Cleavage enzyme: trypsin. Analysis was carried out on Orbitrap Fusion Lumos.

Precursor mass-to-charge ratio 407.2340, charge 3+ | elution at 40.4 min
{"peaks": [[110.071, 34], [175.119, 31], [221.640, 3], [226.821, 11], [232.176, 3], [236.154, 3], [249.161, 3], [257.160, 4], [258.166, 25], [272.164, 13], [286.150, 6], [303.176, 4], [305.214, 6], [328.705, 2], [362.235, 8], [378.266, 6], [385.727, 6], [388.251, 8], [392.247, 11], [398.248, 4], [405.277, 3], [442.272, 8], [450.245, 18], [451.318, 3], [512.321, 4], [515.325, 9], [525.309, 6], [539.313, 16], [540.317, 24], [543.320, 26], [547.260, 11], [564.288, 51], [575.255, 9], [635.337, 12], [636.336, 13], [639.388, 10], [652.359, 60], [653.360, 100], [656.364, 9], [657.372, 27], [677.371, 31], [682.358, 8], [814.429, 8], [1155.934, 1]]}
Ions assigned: y1 +R at 175.119 | y2 +Q at 303.176 | y3 +F at 450.245 | y4 +N at 564.288 | y5 +L at 677.371 | y6 +H at 814.429 | b2 +[TMTpro]-TH at 543.320 | b2++ at 272.164 | b3++ +L at 328.705 | b4++ +N at 385.727 | y2-NH3 at 286.150 | y4-NH3 at 547.260 | b2-H2O at 525.309 | a1 at 378.266 | a2 at 515.325 | H immonium at 110.071 | tag ion at 305.214
Possible peptides:
1. [TMTpro]-THLNFQR (prob. 0.70)
2. [TMTpro]-THINFQR (prob. 0.25)
Leucine and isoleucine cannot be told apart here.
Precursor neutral mass: 1218.680 Da